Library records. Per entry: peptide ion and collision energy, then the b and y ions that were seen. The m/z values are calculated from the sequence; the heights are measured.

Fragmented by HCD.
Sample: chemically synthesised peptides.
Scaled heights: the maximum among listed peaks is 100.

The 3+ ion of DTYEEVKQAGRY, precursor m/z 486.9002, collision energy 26
182.081: 2.0 "y1"
217.082: 12.0 "b2"
361.701: 4.0 "y6 2+"
395.204: 4.0 "y3"
411.235: 5.0 "y7 2+"
466.241: 7.0 "y4"
475.756: 8.0 "y8 2+"
540.278: 36.0 "y9 2+"
594.299: 11.0 "y5"
621.809: 100.0 "y10 2+"
638.230: 1.0 "b5"
672.333: 5.0 "y11 2+"
722.394: 5.0 "y6"
821.463: 3.0 "y7"
950.505: 2.0 "y8"

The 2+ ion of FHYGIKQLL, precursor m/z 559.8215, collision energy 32
132.102: 7.0 "y1"
245.186: 10.0 "y2"
285.135: 100.0 "b2"
373.245: 3.0 "y3"
437.732: 6.0 "b7 2+"
448.198: 21.0 "b3"
486.287: 15.0 "y8 2+"
494.274: 5.0 "b8 2+"
501.340: 10.0 "y4"
505.219: 9.0 "b4"
614.424: 1.0 "y5"
618.303: 17.0 "b5"
671.445: 6.0 "y6"
746.398: 9.0 "b6"
834.508: 15.0 "y7"
874.457: 5.0 "b7"
987.541: 1.0 "b8"

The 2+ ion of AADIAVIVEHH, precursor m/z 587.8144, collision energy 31
143.081: 18.0 "b2"
156.077: 37.0 "y1"
258.108: 100.0 "b3"
293.136: 23.0 "y2"
317.669: 2.0 "y5 2+"
367.203: 2.0 "y6 2+"
371.193: 31.0 "b4"
402.722: 4.0 "y7 2+"
422.178: 17.0 "y3"
442.230: 32.0 "b5"
459.264: 5.0 "y8 2+"
516.777: 6.0 "y9 2+"
521.247: 34.0 "y4"
541.298: 15.0 "b6"
552.296: 3.0 "y10 2+"
634.331: 63.0 "y5"
654.382: 3.0 "b7"
733.399: 59.0 "y6"
804.436: 80.0 "y7"
917.520: 8.0 "y8"
1032.547: 10.0 "y9"

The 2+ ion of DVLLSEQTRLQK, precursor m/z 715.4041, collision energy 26
147.113: 21.0 "y1"
215.103: 54.0 "b2"
275.171: 9.0 "y2"
328.187: 100.0 "b3"
388.255: 9.0 "y3"
441.271: 19.0 "b4"
495.272: 13.0 "y8 2+"
521.780: 4.0 "b9 2+"
528.303: 6.0 "b5"
544.357: 8.0 "y4"
551.814: 46.0 "y9 2+"
608.356: 70.0 "y10 2+"
642.351: 2.0 "b11 2+"
645.404: 16.0 "y5"
657.345: 2.0 "b6"
657.891: 21.0 "y11 2+"
773.463: 21.0 "y6"
886.452: 2.0 "b8"
902.505: 24.0 "y7"
989.537: 88.0 "y8"
1042.553: 8.0 "b9"
1102.621: 38.0 "y9"
1155.637: 10.0 "b10"
1215.706: 7.0 "y10"
1283.695: 8.0 "b11"

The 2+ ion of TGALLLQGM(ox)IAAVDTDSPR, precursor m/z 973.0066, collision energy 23
230.114: 8.5 "b3"
272.172: 18.3 "y2"
343.198: 25.6 "b4"
359.204: 23.2 "y3"
456.282: 65.9 "b5"
474.231: 7.3 "y4"
569.366: 57.3 "b6"
575.278: 20.7 "y5"
688.827: 4.9 "y13 2+"
690.305: 95.1 "y6"
697.424: 47.6 "b7"
745.369: 18.3 "y14 2+"
754.446: 7.3 "b8"
789.374: 41.5 "y7"
801.911: 24.4 "y15 2+"
858.453: 14.6 "y16 2+"
860.411: 57.3 "y8"
893.972: 4.9 "y17 2+"
901.481: 18.3 "b9"
931.448: 73.2 "y9"
1014.565: 42.7 "b10"
1044.532: 28.1 "y10"
1085.602: 32.9 "b11"
1156.639: 24.4 "b12"
1191.567: 14.6 "y11"
1248.589: 100.0 "y12"
1255.708: 43.9 "b13"
1370.735: 7.3 "b14"
1376.647: 64.6 "y13"
1471.782: 1.2 "b15"
1489.732: 37.8 "y14"
1586.809: 7.3 "b16"
1602.816: 6.1 "y15"
1673.841: 3.7 "b17"

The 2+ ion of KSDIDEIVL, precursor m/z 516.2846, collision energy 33
132.102: 71.0 "y1"
231.170: 48.0 "y2"
331.161: 7.0 "b3"
444.245: 10.0 "b4"
559.272: 19.0 "b5"
688.315: 71.0 "b6"
801.399: 100.0 "b7"
900.467: 23.0 "b8"

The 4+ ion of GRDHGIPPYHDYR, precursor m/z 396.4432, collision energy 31
175.119: 10.0 "y1"
214.130: 2.0 "b2"
233.611: 29.0 "b4 2+"
262.122: 42.0 "b5 2+"
295.638: 17.0 "y4 2+"
316.484: 6.0 "y7 3+"
318.664: 25.0 "b6 2+"
329.157: 9.0 "b3"
338.182: 100.0 "y2"
367.191: 28.0 "b7 2+"
377.169: 5.0 "y5 2+"
415.717: 4.0 "b8 2+"
425.696: 32.0 "y6 2+"
453.209: 23.0 "y3"
466.216: 7.0 "b4"
474.222: 40.0 "y7 2+"
497.249: 1.0 "b9 2+"
523.237: 57.0 "b5"
590.268: 31.0 "y4"
636.321: 28.0 "b6"
753.331: 18.0 "y5"
850.384: 37.0 "y6"
947.437: 3.0 "y7"

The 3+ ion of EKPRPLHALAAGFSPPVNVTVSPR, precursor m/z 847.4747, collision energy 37
175.119: 19.0 "y1"
258.145: 4.0 "b2"
272.172: 10.0 "y2"
359.204: 8.0 "y3"
429.751: 23.0 "b7 2+"
458.272: 9.0 "y4"
465.269: 59.0 "b8 2+"
484.780: 14.0 "y9 2+"
511.299: 6.0 "b4"
521.811: 32.0 "b9 2+"
533.306: 76.0 "y10 2+"
557.330: 25.0 "b10 2+"
559.320: 22.0 "y5"
592.849: 15.0 "b11 2+"
621.359: 13.0 "b12 2+"
658.388: 11.0 "y6"
694.893: 3.0 "b13 2+"
721.436: 7.0 "b6"
738.410: 3.0 "b14 2+"
772.431: 32.0 "y7"
858.494: 13.0 "b7"
871.500: 15.0 "y8"
929.532: 8.0 "b8"
968.552: 60.0 "y9"
1042.616: 4.0 "b9"
1065.605: 100.0 "y10"
1113.653: 4.0 "b10"
1142.140: 4.0 "y22 2+"
1152.637: 39.0 "y11"
1184.690: 4.0 "b11"
1241.711: 7.0 "b12"
1299.706: 7.0 "y12"
1356.727: 20.0 "y13"
1427.764: 14.0 "y14"
1475.812: 4.0 "b14"
1498.801: 8.0 "y15"
1768.986: 2.0 "b17"

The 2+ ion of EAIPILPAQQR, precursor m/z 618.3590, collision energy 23
201.087: 15.0 "b2"
314.171: 11.0 "b3"
461.777: 100.0 "y8 2+"
518.319: 7.0 "y9 2+"
524.308: 3.0 "b5"
599.326: 25.0 "y5"
637.392: 3.0 "b6"
712.410: 9.0 "y6"
825.494: 2.0 "y7"
922.547: 51.0 "y8"

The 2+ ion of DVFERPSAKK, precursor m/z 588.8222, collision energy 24
147.113: 76.0 "y1"
215.103: 26.0 "b2"
275.208: 13.0 "y2"
343.719: 3.0 "y6 2+"
362.171: 8.0 "b3"
408.240: 3.0 "y7 2+"
481.775: 42.0 "y8 2+"
491.214: 6.0 "b4"
515.769: 16.0 "b9 2+"
530.330: 12.0 "y5"
531.309: 75.0 "y9 2+"
647.315: 21.0 "b5"
686.431: 17.0 "y6"
815.473: 8.0 "y7"
831.400: 3.0 "b7"
902.437: 32.0 "b8"
962.542: 24.0 "y8"
1030.532: 100.0 "b9"

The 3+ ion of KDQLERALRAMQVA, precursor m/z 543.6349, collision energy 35
189.123: 9.0 "y2"
244.129: 4.0 "b2"
317.182: 2.0 "y3"
385.711: 2.0 "b6 2+"
508.295: 9.0 "y9 2+"
555.823: 2.0 "b9 2+"
572.816: 4.0 "y10 2+"
591.341: 2.0 "b10 2+"
629.358: 10.0 "y11 2+"
656.861: 19.0 "b11 2+"
675.361: 2.0 "y6"
693.388: 43.0 "y12 2+"
720.891: 37.0 "b12 2+"
750.901: 100.0 "y13 2+"
770.416: 6.0 "b6"
788.445: 1.0 "y7"
859.482: 6.0 "y8"

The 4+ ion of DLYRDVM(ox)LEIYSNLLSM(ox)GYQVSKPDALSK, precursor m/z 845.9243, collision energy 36
147.113: 17.0 "y1"
229.118: 18.0 "b2"
234.145: 41.0 "y2"
332.158: 4.0 "b5 2+"
347.229: 10.0 "y3"
381.693: 7.0 "b6 2+"
418.266: 31.0 "y4"
455.210: 33.0 "b7 2+"
511.752: 15.0 "b8 2+"
533.293: 3.0 "y5"
548.283: 5.0 "b4"
576.274: 18.0 "b9 2+"
630.346: 96.0 "y6"
632.816: 5.0 "b10 2+"
646.846: 6.0 "y12 2+"
663.310: 21.0 "b5"
720.364: 12.0 "y13 2+"
758.441: 20.0 "y7"
762.378: 36.0 "b6"
763.880: 25.0 "y14 2+"
820.422: 17.0 "y15 2+"
845.473: 54.0 "y8"
871.427: 4.0 "b14 2+"
876.964: 4.0 "y16 2+"
909.413: 87.0 "b7"
944.541: 32.0 "y9"
977.501: 11.0 "y18 2+"
1022.498: 31.0 "b8"
1059.033: 4.0 "y19 2+"
1072.600: 17.0 "y10"
1151.540: 100.0 "b9"
1235.663: 7.0 "y11"
1236.638: 11.0 "y22 2+"
1264.624: 31.0 "b10"
1292.684: 19.0 "y12"
1427.688: 6.0 "b11"
1439.720: 8.0 "y13"
1526.752: 7.0 "y14"

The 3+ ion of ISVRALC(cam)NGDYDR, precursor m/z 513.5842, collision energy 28
175.119: 7.0 "y1"
201.123: 8.0 "b2"
290.146: 3.0 "y2"
320.711: 1.0 "b6 2+"
400.726: 1.0 "b7 2+"
453.209: 15.0 "y3"
456.293: 1.0 "b4"
486.258: 2.0 "b9 2+"
527.330: 6.0 "b5"
568.236: 7.0 "y4"
620.280: 5.0 "y10 2+"
625.258: 16.0 "y5"
640.414: 11.0 "b6"
669.815: 34.0 "y11 2+"
713.331: 100.0 "y12 2+"
739.301: 17.0 "y6"
800.445: 5.0 "b7"
899.331: 5.0 "y7"